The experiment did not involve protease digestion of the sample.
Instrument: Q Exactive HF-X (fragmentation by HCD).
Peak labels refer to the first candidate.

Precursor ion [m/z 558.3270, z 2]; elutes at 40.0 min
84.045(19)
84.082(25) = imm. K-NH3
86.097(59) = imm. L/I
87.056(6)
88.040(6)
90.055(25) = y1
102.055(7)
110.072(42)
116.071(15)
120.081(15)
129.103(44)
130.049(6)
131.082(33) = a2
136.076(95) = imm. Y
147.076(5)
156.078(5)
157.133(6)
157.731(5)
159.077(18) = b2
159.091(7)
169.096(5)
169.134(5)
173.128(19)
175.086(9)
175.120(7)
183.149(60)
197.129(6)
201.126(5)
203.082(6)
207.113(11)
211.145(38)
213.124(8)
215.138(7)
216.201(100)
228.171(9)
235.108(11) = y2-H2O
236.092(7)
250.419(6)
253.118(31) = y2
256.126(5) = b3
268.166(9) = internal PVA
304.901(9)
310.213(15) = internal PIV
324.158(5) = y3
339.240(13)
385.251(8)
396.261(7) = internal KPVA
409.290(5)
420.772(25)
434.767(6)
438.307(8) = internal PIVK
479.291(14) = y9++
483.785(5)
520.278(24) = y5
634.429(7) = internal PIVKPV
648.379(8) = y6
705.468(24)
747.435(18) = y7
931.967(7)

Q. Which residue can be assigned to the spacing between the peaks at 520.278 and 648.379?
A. Spacing 128.101 -> lysine (K), residue mass 128.095.

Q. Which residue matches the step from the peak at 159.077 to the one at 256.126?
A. The spacing of 97.049 matches proline (P), whose residue mass is 97.053.

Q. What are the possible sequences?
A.
1) SAPIVKPVAYA (99%)

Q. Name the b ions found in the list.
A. b2 and b3.